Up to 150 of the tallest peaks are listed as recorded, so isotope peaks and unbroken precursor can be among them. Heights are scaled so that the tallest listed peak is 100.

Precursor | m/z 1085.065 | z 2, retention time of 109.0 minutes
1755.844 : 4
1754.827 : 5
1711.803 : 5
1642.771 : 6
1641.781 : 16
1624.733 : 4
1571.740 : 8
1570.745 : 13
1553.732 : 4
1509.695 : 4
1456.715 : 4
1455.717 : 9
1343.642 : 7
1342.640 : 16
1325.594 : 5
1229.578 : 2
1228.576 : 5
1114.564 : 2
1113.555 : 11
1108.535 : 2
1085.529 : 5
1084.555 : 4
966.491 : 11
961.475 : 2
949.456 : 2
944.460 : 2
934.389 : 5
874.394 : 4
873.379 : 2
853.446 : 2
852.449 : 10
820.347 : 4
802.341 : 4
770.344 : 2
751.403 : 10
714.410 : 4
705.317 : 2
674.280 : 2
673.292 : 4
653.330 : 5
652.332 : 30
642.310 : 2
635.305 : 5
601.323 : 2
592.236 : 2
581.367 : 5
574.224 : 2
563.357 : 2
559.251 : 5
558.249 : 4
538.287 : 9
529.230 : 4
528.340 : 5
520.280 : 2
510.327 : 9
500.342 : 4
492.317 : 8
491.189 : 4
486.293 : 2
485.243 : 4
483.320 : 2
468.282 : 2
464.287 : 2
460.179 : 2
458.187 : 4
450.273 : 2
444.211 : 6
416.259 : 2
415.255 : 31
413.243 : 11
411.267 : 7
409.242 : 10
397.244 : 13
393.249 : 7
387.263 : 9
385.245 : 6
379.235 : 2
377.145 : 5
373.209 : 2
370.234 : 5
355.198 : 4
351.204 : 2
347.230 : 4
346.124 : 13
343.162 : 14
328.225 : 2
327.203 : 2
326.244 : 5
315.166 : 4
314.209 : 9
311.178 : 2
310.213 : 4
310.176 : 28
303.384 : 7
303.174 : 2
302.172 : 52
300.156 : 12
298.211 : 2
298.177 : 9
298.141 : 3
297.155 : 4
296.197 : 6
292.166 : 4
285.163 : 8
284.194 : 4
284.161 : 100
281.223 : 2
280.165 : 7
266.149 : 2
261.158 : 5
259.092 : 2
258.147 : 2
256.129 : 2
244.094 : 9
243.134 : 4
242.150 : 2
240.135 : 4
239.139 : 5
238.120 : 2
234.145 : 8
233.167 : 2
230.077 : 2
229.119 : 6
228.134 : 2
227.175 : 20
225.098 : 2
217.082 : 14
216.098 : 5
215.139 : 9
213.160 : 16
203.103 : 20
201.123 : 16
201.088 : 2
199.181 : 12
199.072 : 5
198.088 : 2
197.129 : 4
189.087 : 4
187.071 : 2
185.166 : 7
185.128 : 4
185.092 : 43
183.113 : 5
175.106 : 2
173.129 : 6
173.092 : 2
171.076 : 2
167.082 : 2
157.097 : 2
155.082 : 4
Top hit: TTVLLADINDFNTVNEVYK
P(correct): 99%
Backbone bonds with an ion: 16 of 18
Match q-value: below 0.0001
Neutral mass: 2168.115 Da
Order taken from the database: Y18-K19
Fragment assignments:
| m/z | ion |
|---|---|
| 310.176 | y2 |
| 409.242 | y3 |
| 538.287 | y4 |
| 652.332 | y5 |
| 751.403 | y6 |
| 852.449 | y7 |
| 966.491 | y8 |
| 1113.555 | y9 |
| 1228.576 | y10 |
| 1342.640 | y11 |
| 1455.717 | y12 |
| 1570.745 | y13 |
| 1641.781 | y14 |
| 203.103 | b2 |
| 302.172 | b3 |
| 415.255 | b4 |
| 528.340 | b5 |
| 714.410 | b7 |
| 292.166 | y2-H2O |
| 520.280 | y4-H2O |
| 635.305 | y5-NH3 |
| 949.456 | y8-NH3 |
| 1325.594 | y11-NH3 |
| 1553.732 | y13-NH3 |
| 185.092 | b2-H2O |
| 284.161 | b3-H2O |
| 397.244 | b4-H2O |
| 510.327 | b5-H2O |
| 581.367 | b6-H2O |
| 175.106 | a2 |
| 387.263 | a4 |
| 500.342 | a5 |
| 173.129 | int TV-CO |
| 183.113 | int TV-H2O |
| 185.128 | int LA |
| 185.166 | int VL-CO |
| 187.071 | int AD |
| 198.088 | int NT-H2O |
| 199.181 | int LL-CO |
| 201.123 | int TV |
| 213.160 | int VL |
| 216.098 | int NT |
| 227.175 | int LL |
| 228.134 | int IN |
| 229.119 | int DI |
| 230.077 | int ND |
| 244.094 | int NE |
| 296.197 | int TVL-H2O |
| 297.155 | int NTV-H2O |
| 298.211 | int LLA |
| 300.156 | int LAD |
| 314.209 | int TVL |
| 315.166 | int NTV |
| 326.244 | int VLL |
| 343.162 | int DIN |
| 377.145 | int NDF |
| 413.243 | int LLAD |
| 444.211 | int TVNE |
| 458.187 | int DIND |
| 491.189 | int NDFN |
| 285.163 | b3-H2O isotope |
| 303.174 | b3 isotope |
| 311.178 | y2 isotope |
| 416.259 | b4 isotope |
| 653.330 | y5 isotope |
| 853.446 | y7 isotope |
| 1114.564 | y9 isotope |
| 1229.578 | y10 isotope |
| 1343.642 | y11 isotope |
| 1456.715 | y12 isotope |
| 1571.740 | y13 isotope |
| 1642.771 | y14 isotope |

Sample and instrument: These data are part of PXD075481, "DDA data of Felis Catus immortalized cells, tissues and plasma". Sampled organism(s): Felis catus. Sample details: material: brain tissue; health: healthy. Protease: trypsin. MS instrument: Q Exactive HF | fragmentation: HCD.